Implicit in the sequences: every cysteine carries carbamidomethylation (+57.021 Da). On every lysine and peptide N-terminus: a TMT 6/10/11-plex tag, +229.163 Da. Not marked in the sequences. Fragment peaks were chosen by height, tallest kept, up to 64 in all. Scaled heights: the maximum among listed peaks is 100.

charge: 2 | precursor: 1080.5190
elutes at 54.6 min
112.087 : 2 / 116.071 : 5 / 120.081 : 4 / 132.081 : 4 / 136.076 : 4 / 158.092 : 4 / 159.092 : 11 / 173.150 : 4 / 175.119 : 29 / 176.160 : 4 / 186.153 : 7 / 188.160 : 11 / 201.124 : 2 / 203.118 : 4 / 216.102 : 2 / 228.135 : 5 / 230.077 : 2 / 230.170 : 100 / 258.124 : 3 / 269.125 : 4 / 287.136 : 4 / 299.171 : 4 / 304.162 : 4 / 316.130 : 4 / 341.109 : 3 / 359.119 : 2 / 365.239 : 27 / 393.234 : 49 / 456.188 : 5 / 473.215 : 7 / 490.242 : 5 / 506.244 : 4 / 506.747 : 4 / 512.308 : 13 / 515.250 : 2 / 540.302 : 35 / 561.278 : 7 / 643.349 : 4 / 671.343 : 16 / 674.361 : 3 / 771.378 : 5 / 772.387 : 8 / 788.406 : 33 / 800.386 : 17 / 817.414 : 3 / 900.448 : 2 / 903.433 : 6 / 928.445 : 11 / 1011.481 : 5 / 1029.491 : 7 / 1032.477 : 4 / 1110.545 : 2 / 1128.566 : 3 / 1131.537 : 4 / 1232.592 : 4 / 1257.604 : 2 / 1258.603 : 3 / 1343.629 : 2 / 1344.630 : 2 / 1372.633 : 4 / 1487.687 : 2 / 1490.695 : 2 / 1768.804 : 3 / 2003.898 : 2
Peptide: YFMEQTVEDNLAWER - confident, 99%
Modifications: only the fixed ones | Theoretical neutral mass: 2159.0196 Da | Backbone bonds with an ion: 14 of 14 | Species: Mus musculus | Neutral mass: 2159.023 Da
Peaks accounted for: 112.09 R-NH3 immonium; 120.08 F immonium; 136.08 Y immonium; 158.09 y1-NH3; 159.09 W immonium; 175.12 y1; 201.12 int TV; 228.14 int NL; 230.08 int DN; 230.17 cleaved tag; 258.12 int AW; 287.14 y2-NH3; 299.17 int NLA; 304.16 y2; 316.13 int WE; 341.11 int EDN-H2O; 359.12 int EDN; 365.24 a1; 393.23 b1; 473.22 y3-NH3; 490.24 y3; 512.31 a2; 540.30 b2; 561.28 y4; 643.35 a3; 671.34 b3; 674.36 y5; 771.38 y6-NH3; 772.39 a4; 788.41 y6; 800.39 b4; 900.45 a5; 903.43 y7; 928.45 b5; 1011.48 b6-H2O; 1029.49 b6; 1032.48 y8; 1110.55 b7-H2O; 1128.57 b7; 1131.54 y9; 1232.59 y10; 1257.60 b8; 1258.60 b8 13C; 1343.63 y11-NH3; 1344.63 a9; 1372.63 b9

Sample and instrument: Taxon: Mus musculus. The sample: strain: C57BL/6 background; material: tibialis anterior muscle; health: mixed: healthy and Duchenne muscular dystrophy models; time: 80 weeks of age; multiplexed genotypes: wild type, mdx, mdx52 (3 mice each); fraction: IEF fraction 20. Proteolysis was carried out with trypsin. Acquisition: HCD on Q Exactive.